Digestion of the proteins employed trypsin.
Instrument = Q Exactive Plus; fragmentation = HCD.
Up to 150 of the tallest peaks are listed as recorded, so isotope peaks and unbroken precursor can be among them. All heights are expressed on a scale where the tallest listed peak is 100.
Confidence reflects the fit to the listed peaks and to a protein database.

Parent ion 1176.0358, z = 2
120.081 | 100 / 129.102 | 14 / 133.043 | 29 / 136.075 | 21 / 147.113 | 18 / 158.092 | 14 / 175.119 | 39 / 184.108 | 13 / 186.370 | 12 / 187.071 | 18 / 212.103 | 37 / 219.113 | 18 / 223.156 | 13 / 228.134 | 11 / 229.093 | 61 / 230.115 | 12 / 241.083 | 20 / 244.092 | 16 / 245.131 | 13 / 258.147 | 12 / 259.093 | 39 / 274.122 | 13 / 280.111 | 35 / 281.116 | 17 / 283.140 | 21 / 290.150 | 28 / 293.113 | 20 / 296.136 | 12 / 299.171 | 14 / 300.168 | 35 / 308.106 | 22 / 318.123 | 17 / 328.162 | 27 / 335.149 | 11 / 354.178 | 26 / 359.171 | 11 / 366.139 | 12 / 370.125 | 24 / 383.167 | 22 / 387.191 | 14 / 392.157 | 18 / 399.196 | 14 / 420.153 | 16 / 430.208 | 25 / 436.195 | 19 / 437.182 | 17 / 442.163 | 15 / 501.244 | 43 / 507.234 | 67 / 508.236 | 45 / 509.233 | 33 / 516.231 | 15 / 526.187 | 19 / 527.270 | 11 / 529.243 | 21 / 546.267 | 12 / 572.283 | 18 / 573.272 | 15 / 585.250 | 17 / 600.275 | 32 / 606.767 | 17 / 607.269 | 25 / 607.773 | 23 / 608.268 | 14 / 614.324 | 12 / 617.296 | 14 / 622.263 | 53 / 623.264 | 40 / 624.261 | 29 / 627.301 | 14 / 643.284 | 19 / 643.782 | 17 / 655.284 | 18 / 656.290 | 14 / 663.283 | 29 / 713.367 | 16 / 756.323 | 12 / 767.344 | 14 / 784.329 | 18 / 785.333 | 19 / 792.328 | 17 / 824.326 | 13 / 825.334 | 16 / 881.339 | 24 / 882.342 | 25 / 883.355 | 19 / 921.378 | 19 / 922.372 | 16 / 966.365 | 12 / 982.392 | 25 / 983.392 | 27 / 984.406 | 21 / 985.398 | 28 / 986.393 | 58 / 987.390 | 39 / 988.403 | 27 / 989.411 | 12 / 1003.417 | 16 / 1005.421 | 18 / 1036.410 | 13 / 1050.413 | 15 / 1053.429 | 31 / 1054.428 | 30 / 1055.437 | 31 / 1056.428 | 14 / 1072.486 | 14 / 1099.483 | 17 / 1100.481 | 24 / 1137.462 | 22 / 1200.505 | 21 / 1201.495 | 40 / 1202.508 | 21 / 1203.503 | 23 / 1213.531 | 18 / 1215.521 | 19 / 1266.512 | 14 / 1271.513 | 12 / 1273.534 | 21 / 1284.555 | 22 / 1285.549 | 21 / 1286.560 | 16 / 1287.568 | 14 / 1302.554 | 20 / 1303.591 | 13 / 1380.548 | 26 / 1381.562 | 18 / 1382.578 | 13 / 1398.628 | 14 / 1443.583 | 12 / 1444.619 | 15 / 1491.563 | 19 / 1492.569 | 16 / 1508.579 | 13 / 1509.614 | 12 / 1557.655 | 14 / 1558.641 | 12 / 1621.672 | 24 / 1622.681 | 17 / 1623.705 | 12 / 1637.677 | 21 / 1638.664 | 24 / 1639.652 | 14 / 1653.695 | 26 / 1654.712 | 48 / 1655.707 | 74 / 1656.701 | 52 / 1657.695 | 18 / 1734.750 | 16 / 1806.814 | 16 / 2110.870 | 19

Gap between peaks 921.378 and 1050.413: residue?
The gap equals 129.035 and corresponds to glutamate (E), which has a residue mass of 129.043.

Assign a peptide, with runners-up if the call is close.
#1 GGNVFAALIQDQSEEEEEEEK [secure, 99%]

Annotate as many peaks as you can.
147.113: y1, 663.283: y5, 792.328: y6, 921.378: y7, 1050.413: y8, 1508.579: y12, 1621.672: y13, 1734.750: y14, 229.093: b3, 328.162: b4, 546.267: b6, 129.102: y1-H2O, 258.147: y2-H2O, 387.191: y3-H2O, 516.231: y4-H2O, 1491.563: y12-NH3, 529.243: b6-NH3, 600.275: b7-NH3, 713.367: b8-NH3, 300.168: a4, 290.150: int. FAA, 120.081: imm. F, 1492.569: y12-NH3 M+1, 1622.681: y13 M+1

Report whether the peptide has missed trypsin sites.
No missed cleavages.

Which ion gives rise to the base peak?
The signal at m/z 120.081 corresponds to imm. F, namely the immonium ion of phenylalanine.